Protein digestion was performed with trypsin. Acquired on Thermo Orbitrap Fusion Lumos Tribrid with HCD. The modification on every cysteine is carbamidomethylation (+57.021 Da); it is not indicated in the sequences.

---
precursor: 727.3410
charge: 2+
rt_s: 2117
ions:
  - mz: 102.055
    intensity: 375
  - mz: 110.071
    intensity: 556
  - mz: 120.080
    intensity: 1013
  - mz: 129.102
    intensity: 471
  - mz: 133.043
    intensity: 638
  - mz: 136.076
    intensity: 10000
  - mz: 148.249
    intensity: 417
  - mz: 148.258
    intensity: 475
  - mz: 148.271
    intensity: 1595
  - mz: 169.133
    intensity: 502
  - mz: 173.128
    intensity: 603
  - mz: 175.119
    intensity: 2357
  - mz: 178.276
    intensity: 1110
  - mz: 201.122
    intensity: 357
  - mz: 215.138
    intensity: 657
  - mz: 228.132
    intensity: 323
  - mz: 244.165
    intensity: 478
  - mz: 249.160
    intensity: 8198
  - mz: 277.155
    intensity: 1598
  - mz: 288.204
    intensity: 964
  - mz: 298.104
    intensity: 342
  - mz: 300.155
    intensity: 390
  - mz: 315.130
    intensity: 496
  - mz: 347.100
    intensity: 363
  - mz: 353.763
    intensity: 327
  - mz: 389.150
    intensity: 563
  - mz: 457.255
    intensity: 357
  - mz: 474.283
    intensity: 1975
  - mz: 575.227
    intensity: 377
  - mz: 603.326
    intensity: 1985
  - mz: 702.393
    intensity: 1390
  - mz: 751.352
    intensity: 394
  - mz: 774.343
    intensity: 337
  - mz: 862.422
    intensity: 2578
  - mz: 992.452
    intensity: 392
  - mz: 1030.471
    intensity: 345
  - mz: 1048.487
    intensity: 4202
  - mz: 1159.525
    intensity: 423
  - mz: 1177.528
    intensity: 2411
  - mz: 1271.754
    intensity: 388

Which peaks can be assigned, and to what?
175.119 y1, 288.204 y2, 474.283 y3, 603.326 y4, 702.393 y5, 862.422 y6, 1048.487 y8, 1177.528 y9, 277.155 b2, 457.255 y3-NH3, 1030.471 y8-H2O, 1159.525 y9-H2O, 249.160 a2, 300.155 internal LEG, 347.100 internal GEC, 389.150 internal ECV, 575.227 internal CVEW, 102.055 imm E, 133.043 imm C(cam), 136.076 imm Y

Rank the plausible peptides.
* YLEGECVEWLR (prob. 0.99)

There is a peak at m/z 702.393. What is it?
Ion: y5. m/z: 702.393. Corresponds to the last 5 residues (VEWLR), charge 1+.

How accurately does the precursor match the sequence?
Theoretical m/z = 727.3427, thus error = -2.3 ppm.